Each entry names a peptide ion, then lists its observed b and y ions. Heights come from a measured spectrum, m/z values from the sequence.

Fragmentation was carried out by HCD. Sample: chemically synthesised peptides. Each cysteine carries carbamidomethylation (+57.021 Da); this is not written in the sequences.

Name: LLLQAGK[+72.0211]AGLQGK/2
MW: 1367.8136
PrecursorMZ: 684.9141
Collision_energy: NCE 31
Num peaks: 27
147.113 139 y1
204.134 302 y2
227.175 999 b2
287.171 14 y6^2+
332.193 340 y3
340.259 168 b3
387.229 71 y7^2+
415.740 32 y8^2+
445.277 44 y4
451.259 59 y9^2+
468.318 52 b4
502.298 422 y5
515.288 128 y10^2+
539.355 53 b5
571.830 67 y11^2+
573.336 347 y6
628.372 22 y12^2+
773.452 130 y7
796.493 34 b7
830.473 542 y8
867.530 2 b8
901.510 652 y9
924.551 7 b9
1029.569 230 y10
1142.653 240 y11
1165.694 3 b11
1255.737 4 y12

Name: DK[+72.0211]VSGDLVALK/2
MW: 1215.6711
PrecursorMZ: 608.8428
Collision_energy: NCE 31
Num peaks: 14
147.113 558 y1
260.197 139 y2
272.197 73 y5^2+
331.234 476 y3
415.219 283 b3
430.302 105 y4
535.790 88 b10^2+
543.386 164 y5
658.413 43 y6
674.299 55 b6
715.435 259 y7
802.467 999 y8
901.535 767 y9
1101.651 11 y10

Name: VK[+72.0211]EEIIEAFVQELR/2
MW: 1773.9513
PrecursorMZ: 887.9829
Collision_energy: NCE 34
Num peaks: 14
175.119 999 y1
288.203 260 y2
300.192 532 b2
417.246 232 y3
429.234 199 b3
457.247 137 b7^2+
558.277 225 b4
644.373 166 y5
791.441 240 y6
991.521 638 y8
1104.605 564 y9
1217.689 234 y10
1346.731 221 y11
1475.774 421 y12

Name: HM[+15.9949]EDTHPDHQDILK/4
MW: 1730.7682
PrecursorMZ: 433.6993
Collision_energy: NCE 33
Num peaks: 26
147.113 999 y1
260.197 589 y2
285.102 317 b2
322.507 53 y8^3+
373.281 169 y3
377.216 172 y6^2+
384.142 63 b6^2+
401.875 44 y10^3+
414.144 61 b3
434.730 63 y7^2+
453.839 319 b11^3+
483.256 427 y8^2+
488.308 285 y4
490.182 209 b8^2+
529.171 596 b4
551.786 40 y9^2+
558.712 74 b9^2+
616.366 117 y5
630.219 291 b5
659.823 64 y11^2+
680.255 245 b11^2+
753.425 190 y6
767.278 99 b6
868.452 103 y7
965.505 83 y8
979.357 108 b8

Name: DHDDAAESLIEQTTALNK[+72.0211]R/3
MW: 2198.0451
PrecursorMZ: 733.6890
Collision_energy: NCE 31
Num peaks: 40
127.050 18 b2^2+
175.119 526 y1
242.077 22 b4^2+
253.093 111 b2
301.685 32 y4^2+
313.114 13 b6^2+
368.120 100 b3
375.235 218 y2
387.727 29 y6^2+
421.152 40 b8^2+
438.251 65 y7^2+
477.694 160 b9^2+
483.147 66 b4
489.278 608 y3
534.236 144 b10^2+
554.184 228 b5
598.757 61 b11^2+
602.362 745 y4
623.344 45 y10^2+
625.221 314 b6
662.786 12 b12^2+
673.399 760 y5
713.310 125 b13^2+
723.402 6 y12^2+
754.264 294 b7
774.447 999 y6
841.296 572 b8
855.894 19 b16^2+
858.960 25 y15^2+
875.495 714 y7
954.380 779 b9
1003.553 477 y8
1012.974 8 b18^2+
1067.464 442 b10
1132.596 337 y9
1196.507 195 b11
1245.680 97 y10
1324.565 44 b12
1526.661 10 b14
1597.698 5 b15

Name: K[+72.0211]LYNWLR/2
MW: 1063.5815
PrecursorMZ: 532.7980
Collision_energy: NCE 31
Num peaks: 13
175.119 318 y1
288.203 93 y2
314.207 178 b2
376.198 9 y5^2+
389.200 13 b5^2+
432.740 2 y6^2+
474.282 106 y3
477.271 69 b3
588.325 232 y4
751.389 999 y5
777.393 14 b5
864.473 296 y6
890.477 1 b6

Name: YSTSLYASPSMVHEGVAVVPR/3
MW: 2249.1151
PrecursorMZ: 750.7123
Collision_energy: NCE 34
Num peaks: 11
175.119 999 y1
251.103 131 b2
272.172 310 y2
371.240 150 y3
541.346 125 y5
689.369 302 y13^2+
697.436 274 y7
732.885 293 y14^2+
963.537 709 y9
1062.605 157 y10
1377.731 178 y13

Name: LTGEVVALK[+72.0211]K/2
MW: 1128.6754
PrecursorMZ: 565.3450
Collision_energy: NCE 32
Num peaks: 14
147.113 742 y1
215.139 734 b2
347.229 516 y2
429.768 31 y7^2+
460.313 279 y3
500.271 148 b5
531.350 766 y4
599.340 24 b6
630.419 507 y5
670.377 131 b7
729.487 373 y6
858.529 104 y7
915.551 999 y8
1016.599 341 y9

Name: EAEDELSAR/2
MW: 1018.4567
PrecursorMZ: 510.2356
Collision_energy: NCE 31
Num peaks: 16
175.119 310 y1
201.087 323 b2
223.640 6 y4^2+
246.156 288 y2
288.161 12 y5^2+
333.188 959 y3
345.674 20 y6^2+
410.196 35 y7^2+
445.157 8 b4
445.714 6 y8^2+
446.272 758 y4
575.315 626 y5
690.342 999 y6
774.315 4 b7
819.384 528 y7
890.421 120 y8